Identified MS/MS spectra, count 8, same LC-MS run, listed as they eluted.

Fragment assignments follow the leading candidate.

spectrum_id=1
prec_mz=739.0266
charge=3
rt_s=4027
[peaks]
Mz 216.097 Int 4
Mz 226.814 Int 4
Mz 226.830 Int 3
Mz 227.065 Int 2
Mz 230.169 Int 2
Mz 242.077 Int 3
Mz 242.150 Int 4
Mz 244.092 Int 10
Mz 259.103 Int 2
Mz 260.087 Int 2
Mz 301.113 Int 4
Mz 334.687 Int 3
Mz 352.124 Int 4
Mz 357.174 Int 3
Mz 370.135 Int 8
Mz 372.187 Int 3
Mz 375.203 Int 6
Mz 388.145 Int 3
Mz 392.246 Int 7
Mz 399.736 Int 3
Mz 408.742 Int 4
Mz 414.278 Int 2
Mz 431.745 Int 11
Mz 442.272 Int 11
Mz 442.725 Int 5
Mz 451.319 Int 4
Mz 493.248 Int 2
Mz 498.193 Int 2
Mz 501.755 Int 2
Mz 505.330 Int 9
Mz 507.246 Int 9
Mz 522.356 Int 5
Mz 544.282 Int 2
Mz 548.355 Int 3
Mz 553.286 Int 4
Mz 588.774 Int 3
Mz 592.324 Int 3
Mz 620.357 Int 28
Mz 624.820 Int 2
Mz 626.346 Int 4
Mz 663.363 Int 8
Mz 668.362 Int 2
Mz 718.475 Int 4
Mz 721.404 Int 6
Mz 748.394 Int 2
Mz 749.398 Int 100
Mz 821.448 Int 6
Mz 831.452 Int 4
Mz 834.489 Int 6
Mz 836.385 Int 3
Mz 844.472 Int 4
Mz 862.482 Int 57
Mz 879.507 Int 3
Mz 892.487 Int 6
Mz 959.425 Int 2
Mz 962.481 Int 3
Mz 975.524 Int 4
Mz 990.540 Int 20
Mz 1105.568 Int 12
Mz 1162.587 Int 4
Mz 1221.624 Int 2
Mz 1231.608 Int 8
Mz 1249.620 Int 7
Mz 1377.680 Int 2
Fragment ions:
- y4, 548.355
- y7 +SAD, 821.448
- y8 +A, 892.487
- b1 +(tmtpro)-H, 442.272
- b3 +PE, 668.362
- b3++, 334.687
- b5++ +TD, 442.725
- b6++ +E, 507.246
- b7++ +Y, 588.774
- y9-CH4SO, 975.524
- a1, 414.278
ID: (tmtpro)-HPETDEYM(ox)ASADLFLR (prob. 90%)
Error: -0.4 ppm
Observed mass: 2214.058 Da

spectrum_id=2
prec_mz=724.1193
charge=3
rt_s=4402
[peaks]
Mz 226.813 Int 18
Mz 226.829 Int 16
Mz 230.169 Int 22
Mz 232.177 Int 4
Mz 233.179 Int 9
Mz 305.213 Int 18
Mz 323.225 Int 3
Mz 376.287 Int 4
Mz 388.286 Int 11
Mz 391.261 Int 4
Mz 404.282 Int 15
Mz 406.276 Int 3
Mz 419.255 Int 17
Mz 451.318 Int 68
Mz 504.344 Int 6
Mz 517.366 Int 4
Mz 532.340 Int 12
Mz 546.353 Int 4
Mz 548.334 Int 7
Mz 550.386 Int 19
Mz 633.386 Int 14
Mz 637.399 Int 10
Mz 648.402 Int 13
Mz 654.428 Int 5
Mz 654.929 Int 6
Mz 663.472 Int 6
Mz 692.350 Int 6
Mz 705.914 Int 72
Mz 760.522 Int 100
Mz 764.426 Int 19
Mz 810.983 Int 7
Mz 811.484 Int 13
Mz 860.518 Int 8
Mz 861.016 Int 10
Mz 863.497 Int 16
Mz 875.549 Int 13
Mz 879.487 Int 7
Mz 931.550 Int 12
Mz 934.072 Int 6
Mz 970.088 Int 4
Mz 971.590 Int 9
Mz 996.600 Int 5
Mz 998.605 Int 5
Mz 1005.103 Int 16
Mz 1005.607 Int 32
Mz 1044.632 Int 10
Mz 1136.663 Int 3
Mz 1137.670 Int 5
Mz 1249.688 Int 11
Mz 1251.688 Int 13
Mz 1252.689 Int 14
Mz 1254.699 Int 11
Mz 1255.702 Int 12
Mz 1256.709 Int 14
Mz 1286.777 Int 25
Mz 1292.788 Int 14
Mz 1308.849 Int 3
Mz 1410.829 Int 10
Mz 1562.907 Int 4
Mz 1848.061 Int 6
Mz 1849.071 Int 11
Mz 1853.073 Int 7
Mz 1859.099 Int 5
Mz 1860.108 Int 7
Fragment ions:
- y1 +K(tmtpro), 451.318
- y2 +V, 550.386
- y3 +L, 663.472
- y4 +P, 760.522
- y5 +D, 875.549
- y6++ +K(tmtpro), 654.428
- b1 +(tmtpro)-N, 419.255
- b2 +L, 532.340
- b3 +T, 633.386
- b4 +M, 764.426
- b5 +V, 863.497
- b6++ +K(tmtpro), 648.402
- b7 +D, 1410.829
- b7++, 705.914
- b9++ +PL, 810.983
- b10++ +V, 860.518
- a1, 391.261
- a2, 504.344
- int. K(tmtpro)D, 548.334
- tag ion, 305.213
- y6++ isotope, 654.929
- b9++ isotope, 811.484
- b10++ isotope, 861.016
ID: (tmtpro)-NLTMVK(tmtpro)DPLVK(tmtpro) (prob. 99%)
Error: -0.7 ppm
Observed mass: 2169.336 Da

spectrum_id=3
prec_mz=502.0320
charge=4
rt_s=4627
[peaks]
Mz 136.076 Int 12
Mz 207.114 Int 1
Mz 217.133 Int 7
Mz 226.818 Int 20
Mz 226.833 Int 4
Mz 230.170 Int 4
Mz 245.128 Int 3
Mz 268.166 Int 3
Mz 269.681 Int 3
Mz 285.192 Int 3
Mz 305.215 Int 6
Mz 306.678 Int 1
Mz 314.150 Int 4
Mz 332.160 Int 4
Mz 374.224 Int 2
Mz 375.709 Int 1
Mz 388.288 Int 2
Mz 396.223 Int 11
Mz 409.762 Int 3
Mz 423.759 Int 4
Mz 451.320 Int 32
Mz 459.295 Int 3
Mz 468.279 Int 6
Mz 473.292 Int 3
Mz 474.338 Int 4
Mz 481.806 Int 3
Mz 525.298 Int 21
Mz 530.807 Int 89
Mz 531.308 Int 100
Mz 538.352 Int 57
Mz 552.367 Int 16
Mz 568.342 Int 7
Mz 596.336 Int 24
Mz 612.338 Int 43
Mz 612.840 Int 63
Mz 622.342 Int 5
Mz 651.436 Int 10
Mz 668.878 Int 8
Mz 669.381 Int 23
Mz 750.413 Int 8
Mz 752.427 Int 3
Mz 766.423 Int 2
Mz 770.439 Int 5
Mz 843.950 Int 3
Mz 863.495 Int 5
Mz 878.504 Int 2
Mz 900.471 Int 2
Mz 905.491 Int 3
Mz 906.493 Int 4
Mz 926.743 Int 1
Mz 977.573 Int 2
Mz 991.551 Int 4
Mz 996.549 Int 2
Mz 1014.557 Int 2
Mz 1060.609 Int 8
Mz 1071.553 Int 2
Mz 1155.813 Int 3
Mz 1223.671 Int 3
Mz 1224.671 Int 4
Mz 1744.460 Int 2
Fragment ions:
- y1 +K(tmtpro), 451.320
- y2 +T, 552.367
- y4 +SM, 770.439
- y6 +PF, 1014.557
- b1 +(tmtpro)-Y, 468.279
- b2 +G, 525.298
- b3 +A, 596.336
- b5 +PG, 750.413
- b6 +L, 863.495
- b7 +Q, 991.551
- y4-H2O, 752.427
- y6-H2O, 996.549
- a3, 568.342
- int. PGL, 268.166
- int. PFS-H2O, 314.150
- int. PFS, 332.160
- int. PGLQ, 396.223
- imm Y, 136.076
- tag ion, 305.215
ID: (tmtpro)-YGAPGLQPFSMTK(tmtpro) (prob. 99%)
Error: -0.5 ppm
Observed mass: 2004.099 Da

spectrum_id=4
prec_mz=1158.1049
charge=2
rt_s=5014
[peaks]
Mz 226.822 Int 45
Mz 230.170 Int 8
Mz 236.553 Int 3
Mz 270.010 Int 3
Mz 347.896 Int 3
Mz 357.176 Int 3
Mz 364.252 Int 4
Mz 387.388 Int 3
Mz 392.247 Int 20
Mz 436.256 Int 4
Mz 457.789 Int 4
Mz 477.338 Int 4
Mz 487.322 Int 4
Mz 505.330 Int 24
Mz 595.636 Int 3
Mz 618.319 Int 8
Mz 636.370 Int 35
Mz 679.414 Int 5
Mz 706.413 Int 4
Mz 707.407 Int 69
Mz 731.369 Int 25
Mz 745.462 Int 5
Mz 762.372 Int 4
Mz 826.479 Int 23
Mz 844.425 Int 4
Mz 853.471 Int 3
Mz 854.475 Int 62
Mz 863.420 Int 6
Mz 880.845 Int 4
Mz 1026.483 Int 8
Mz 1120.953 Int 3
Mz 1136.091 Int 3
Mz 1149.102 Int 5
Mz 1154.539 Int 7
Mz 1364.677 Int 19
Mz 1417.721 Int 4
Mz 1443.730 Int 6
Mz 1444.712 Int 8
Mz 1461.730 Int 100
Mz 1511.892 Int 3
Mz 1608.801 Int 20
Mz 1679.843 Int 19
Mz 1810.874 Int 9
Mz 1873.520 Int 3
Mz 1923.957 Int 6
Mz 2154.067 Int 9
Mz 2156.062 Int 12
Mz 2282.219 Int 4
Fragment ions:
- y6, 618.319
- y8 +GS, 762.372
- y9 +T, 863.420
- y10 +Y, 1026.483
- y11 +Q, 1154.539
- y13 +PL, 1364.677
- y14 +P, 1461.730
- y14++, 731.369
- y15 +F, 1608.801
- y16 +A, 1679.843
- y17 +M, 1810.874
- y18 +L, 1923.957
- b1 +(tmtpro)-S, 392.247
- b2 +L, 505.330
- b3 +M, 636.370
- b4 +A, 707.407
- b5 +F, 854.475
- y14-H2O, 1443.730
- y14-NH3, 1444.712
- b2-H2O, 487.322
- a1, 364.252
- a2, 477.338
- a4, 679.414
- a5, 826.479
- prec-H2O++, 1149.102
- int. PSTA, 357.176
- int. PPLQ, 436.256
ID: (tmtpro)-SLMAFPPLQYTGSPSTASR (prob. 99%)
Error: +0.0 ppm
Observed mass: 2314.195 Da

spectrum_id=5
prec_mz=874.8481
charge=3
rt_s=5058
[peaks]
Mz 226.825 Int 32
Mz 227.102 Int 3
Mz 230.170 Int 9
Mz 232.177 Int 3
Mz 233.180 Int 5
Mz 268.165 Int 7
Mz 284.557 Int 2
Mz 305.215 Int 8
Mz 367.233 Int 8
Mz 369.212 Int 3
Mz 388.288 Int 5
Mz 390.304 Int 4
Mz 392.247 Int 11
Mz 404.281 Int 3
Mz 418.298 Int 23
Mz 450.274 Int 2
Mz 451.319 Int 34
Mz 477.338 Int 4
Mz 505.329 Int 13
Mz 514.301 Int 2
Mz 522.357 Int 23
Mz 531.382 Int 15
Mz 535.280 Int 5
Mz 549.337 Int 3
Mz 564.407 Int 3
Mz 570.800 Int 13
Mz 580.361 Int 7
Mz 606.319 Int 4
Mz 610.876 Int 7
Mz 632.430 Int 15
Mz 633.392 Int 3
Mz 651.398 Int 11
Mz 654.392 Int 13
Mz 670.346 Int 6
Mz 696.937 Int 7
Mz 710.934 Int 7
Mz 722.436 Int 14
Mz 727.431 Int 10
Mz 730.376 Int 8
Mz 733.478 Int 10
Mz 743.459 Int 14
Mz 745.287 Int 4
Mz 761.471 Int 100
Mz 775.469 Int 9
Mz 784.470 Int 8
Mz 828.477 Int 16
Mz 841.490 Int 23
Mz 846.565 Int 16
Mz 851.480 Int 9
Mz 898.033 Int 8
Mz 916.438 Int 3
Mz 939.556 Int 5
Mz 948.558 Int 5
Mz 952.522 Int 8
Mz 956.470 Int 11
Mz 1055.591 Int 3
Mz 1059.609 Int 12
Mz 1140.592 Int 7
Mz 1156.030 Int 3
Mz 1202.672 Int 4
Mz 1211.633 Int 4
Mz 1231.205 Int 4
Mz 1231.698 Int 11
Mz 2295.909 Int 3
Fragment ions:
- y1 +K(tmtpro), 451.319
- y2 +E, 580.361
- y3 +F, 727.431
- y4 +T, 828.477
- y7 +FNI, 1202.672
- y13++, 1059.609
- b1 +(tmtpro)-S, 392.247
- b2 +I, 505.329
- b6++, 610.876
- b7++ +S, 654.392
- b8++ +I, 710.934
- b9++ +F, 784.470
- b10++ +N, 841.490
- b11++ +I, 898.033
- b12++ +T, 948.558
- b9-H2O++, 775.469
- b12-H2O++, 939.556
- a2, 477.338
- tag ion, 305.215
ID: (tmtpro)-SIPK(tmtpro)GESIFNITFEK(tmtpro) (prob. 99%)
Error: -1.0 ppm
Observed mass: 2621.522 Da

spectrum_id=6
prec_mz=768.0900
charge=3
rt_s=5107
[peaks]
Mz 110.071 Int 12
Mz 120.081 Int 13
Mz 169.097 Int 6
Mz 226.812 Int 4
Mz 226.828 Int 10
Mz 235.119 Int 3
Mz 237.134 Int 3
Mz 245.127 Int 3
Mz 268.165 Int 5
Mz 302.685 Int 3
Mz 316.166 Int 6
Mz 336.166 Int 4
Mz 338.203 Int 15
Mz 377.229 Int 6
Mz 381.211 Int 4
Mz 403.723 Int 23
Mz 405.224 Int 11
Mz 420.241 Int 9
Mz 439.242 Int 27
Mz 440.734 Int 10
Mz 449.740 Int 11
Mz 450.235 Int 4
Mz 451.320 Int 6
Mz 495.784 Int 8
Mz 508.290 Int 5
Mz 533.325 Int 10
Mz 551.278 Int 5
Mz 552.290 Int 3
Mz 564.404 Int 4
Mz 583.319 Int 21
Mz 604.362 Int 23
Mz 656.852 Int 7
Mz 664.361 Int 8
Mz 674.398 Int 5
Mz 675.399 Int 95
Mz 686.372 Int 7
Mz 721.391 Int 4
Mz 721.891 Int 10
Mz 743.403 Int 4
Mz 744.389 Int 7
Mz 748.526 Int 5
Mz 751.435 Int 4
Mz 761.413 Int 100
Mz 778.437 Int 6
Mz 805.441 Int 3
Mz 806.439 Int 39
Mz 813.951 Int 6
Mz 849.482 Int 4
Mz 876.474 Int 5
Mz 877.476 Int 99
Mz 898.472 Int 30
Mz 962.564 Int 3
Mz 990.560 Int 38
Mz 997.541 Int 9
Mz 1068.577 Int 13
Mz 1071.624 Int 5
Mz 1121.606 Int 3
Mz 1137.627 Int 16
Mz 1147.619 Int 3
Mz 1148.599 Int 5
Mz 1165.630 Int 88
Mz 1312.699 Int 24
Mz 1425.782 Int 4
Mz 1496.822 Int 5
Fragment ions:
- y4, 450.235
- y5 +T, 551.278
- y6 +L, 664.361
- y7 +P, 761.413
- y7++, 381.211
- y8 +H, 898.472
- y8++, 449.740
- y9 +V, 997.541
- y10 +A, 1068.577
- y11 +P, 1165.630
- y11++, 583.319
- y12 +F, 1312.699
- y12++, 656.852
- y13 +I, 1425.782
- y14 +A, 1496.822
- b1 +(tmtpro)-D, 420.241
- b2 +I, 533.325
- b3 +A, 604.362
- b4 +A, 675.399
- b5 +M, 806.439
- b6 +A, 877.476
- b7 +I, 990.560
- b8 +F, 1137.627
- y2-NH3, 245.127
- y7-H2O, 743.403
- y7-NH3, 744.389
- y8-H2O++, 440.734
- y11-H2O, 1147.619
- y11-NH3, 1148.599
- a6, 849.482
- a7, 962.564
- int. PA, 169.097
- int. HP, 235.119
- int. VH, 237.134
- int. PAV, 268.165
- int. MAI, 316.166
- int. PAVH, 405.224
- imm H, 110.071
- imm F, 120.081
ID: (tmtpro)-DIAAMAIFPAVHPLTSTSR (prob. 99%)
Error: +0.3 ppm
Observed mass: 2301.248 Da

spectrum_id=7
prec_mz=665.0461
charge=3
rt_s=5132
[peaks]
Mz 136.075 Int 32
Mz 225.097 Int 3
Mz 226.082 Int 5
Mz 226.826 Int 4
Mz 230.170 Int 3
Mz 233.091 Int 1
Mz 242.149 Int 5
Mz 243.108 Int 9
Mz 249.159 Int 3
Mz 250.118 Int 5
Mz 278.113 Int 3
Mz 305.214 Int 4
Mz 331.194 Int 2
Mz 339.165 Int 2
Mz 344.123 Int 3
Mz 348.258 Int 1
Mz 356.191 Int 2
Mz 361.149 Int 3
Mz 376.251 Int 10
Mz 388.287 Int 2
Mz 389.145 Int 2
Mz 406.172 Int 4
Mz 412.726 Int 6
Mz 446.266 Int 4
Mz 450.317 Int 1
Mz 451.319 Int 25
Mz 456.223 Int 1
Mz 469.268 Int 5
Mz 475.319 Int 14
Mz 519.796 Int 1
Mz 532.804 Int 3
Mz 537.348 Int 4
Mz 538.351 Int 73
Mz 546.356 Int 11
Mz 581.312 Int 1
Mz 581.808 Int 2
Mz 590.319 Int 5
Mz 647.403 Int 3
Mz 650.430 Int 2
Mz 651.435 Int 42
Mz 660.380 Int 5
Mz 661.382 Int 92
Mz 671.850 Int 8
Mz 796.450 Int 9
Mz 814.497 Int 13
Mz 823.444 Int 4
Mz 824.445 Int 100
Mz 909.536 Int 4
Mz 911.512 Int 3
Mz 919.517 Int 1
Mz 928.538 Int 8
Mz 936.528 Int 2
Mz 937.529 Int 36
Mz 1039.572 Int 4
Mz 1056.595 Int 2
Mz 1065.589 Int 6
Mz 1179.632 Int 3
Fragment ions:
- y1 +K(tmtpro), 451.319
- y2 +S, 538.351
- y3 +L, 651.435
- y4 +Y, 814.497
- y5 +N, 928.538
- y6 +Q, 1056.595
- b1 +(tmtpro)-A, 376.251
- b2 +V, 475.319
- b3 +A, 546.356
- b4 +D, 661.382
- b5 +Y, 824.445
- b6 +I, 937.529
- b7 +Q, 1065.589
- b8 +N, 1179.632
- y5-NH3, 911.512
- y6-NH3, 1039.572
- y6-H2O++, 519.796
- b6-H2O, 919.517
- a1, 348.258
- a5, 796.450
- a6, 909.536
- int. IQ, 242.149
- int. QN, 243.108
- int. NY-CO, 250.118
- int. NY, 278.113
- int. IQN, 356.191
- int. QNY, 406.172
- imm Y, 136.075
- tag ion, 305.214
ID: (tmtpro)-AVADYIQNYLSK(tmtpro) (prob. 99%)
Error: -0.6 ppm
Observed mass: 1992.116 Da

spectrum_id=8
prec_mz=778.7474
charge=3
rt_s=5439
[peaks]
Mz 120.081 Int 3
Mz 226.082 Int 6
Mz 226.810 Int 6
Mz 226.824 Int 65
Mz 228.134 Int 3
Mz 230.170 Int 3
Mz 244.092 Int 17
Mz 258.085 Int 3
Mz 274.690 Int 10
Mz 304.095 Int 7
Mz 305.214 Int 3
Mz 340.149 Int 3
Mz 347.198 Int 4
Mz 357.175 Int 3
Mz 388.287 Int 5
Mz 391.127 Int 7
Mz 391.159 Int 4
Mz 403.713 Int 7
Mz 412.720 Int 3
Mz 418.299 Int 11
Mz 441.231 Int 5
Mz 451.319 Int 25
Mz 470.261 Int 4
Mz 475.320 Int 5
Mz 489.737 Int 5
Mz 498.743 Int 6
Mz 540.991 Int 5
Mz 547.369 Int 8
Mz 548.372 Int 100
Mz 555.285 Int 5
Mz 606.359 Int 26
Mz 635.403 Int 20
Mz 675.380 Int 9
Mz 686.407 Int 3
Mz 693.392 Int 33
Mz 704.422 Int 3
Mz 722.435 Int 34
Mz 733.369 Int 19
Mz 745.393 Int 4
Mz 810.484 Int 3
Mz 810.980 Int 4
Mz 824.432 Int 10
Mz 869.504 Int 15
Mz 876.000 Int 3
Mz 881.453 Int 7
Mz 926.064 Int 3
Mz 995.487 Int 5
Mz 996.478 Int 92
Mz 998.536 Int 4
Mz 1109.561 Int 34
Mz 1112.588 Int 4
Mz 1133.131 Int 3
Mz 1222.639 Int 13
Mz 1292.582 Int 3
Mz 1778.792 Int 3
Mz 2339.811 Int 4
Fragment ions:
- y1 +K(tmtpro), 451.319
- y2 +P, 548.372
- y2++, 274.690
- y3 +S, 635.403
- y4 +S, 722.435
- y5 +F, 869.504
- y7 +NE, 1112.588
- b1 +(tmtpro)-L, 418.299
- b2 +G, 475.320
- b3 +M, 606.359
- b4 +S, 693.392
- b5 +M, 824.432
- b6 +G, 881.453
- b7 +D, 996.478
- b8 +L, 1109.561
- b9 +L, 1222.639
- y4-H2O, 704.422
- b4-H2O, 675.380
- int. NE-H2O, 226.082
- int. LN, 228.134
- int. NE, 244.092
- int. MGD, 304.095
- int. LNE, 357.175
- int. SMGD, 391.127
- int. NEF, 391.159
- int. LLNE, 470.261
- imm F, 120.081
- tag ion, 305.214
ID: (tmtpro)-LGMSMGDLLNEFSSPK(tmtpro) (prob. 99%)
Error: -2.3 ppm
Observed mass: 2333.220 Da

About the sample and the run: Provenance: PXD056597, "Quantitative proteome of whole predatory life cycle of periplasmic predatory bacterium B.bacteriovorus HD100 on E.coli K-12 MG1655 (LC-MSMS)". Source organism: Bdellovibrio bacteriovorus HD100. Sample details: strain: HD100 and K-12 MG1655; material: cell pellet; genotype: wild type; medium: Ca/HEPES buffer. Proteins were digested with trypsin. Spectra were acquired on Orbitrap Fusion Lumos.